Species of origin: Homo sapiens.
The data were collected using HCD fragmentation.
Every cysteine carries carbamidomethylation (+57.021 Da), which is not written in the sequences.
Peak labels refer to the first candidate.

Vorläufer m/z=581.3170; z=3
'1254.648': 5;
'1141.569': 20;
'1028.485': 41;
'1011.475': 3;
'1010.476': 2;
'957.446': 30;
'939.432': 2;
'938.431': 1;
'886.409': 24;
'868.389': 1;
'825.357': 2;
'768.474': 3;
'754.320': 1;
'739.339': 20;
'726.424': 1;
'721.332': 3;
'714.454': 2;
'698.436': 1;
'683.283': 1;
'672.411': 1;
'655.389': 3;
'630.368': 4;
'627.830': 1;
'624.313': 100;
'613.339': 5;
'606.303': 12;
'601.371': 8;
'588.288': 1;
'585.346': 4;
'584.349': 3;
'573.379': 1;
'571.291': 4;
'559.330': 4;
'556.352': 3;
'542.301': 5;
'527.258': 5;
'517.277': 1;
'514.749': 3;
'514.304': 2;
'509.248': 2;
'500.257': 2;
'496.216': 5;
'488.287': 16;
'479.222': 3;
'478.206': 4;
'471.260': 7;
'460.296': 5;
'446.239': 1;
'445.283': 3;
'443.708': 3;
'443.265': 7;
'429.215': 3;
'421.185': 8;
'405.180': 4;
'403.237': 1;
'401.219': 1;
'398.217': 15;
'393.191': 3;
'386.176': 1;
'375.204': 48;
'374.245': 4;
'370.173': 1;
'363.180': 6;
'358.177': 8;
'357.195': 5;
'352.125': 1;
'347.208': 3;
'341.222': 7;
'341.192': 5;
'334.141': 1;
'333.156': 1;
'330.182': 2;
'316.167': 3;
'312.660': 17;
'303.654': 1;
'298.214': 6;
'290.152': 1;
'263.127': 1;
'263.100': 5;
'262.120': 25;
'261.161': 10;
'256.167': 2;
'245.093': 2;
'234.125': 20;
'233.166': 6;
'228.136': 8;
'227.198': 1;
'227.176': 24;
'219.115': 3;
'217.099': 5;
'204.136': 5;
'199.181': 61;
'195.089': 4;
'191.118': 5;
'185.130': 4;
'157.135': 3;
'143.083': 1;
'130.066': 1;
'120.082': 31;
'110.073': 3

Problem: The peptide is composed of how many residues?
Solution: It has 16 residues.

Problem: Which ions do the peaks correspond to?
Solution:
y2 +GK: 204.136
y3 +H: 341.192
y4 +G: 398.217
y5 +E: 527.258
y6 +P: 624.313
y6^2+: 312.660
y7 +D: 739.339
y7^2+: 370.173
y8 +F: 886.409
y8^2+: 443.708
y9 +A: 957.446
y9^2+: 479.222
y10 +A: 1028.485
y10^2+: 514.749
y11 +L: 1141.569
y11^2+: 571.291
y12 +L: 1254.648
y12^2+: 627.830
b2 +LL: 227.176
b3 +N: 341.222
b4 +F: 488.287
b5 +L: 601.371
b6 +L: 714.454
y5-H2O: 509.248
y6-H2O: 606.303
y6-H2O^2+: 303.654
y7-H2O: 721.332
y8-H2O: 868.389
y9-H2O: 939.432
y10-H2O: 1010.476
b4-NH3: 471.260
b5-NH3: 584.349
b7-NH3: 768.474
a2: 199.181
a4: 460.296
a5: 573.379
int. AA: 143.083
int. LA-CO: 157.135
int. LA: 185.130
int. AF-CO: 191.118
int. GH: 195.089
int. AF: 219.115
int. LN: 228.136
int. FL-CO: 233.166
int. NF-CO: 234.125
int. LAA: 256.167
int. FL: 261.161
int. NF: 262.120
int. AAF: 290.152
int. LLA: 298.214
int. AFD: 334.141
int. FLL: 374.245
int. LNF: 375.204
int. LAAF: 403.237
int. AAFD: 405.180
int. PEGH: 421.185
int. FLLA: 445.283
int. PEGHG: 478.206
immonium H: 110.073
immonium F: 120.082

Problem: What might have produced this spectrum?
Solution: LLNFLLAAFDPEGHGK (confidence 0.99)

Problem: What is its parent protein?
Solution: Dystrobrevin alpha (DTNA, Q9Y4J8), residues 111 to 126.

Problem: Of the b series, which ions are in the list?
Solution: b2, b3, b4, b5 and b6.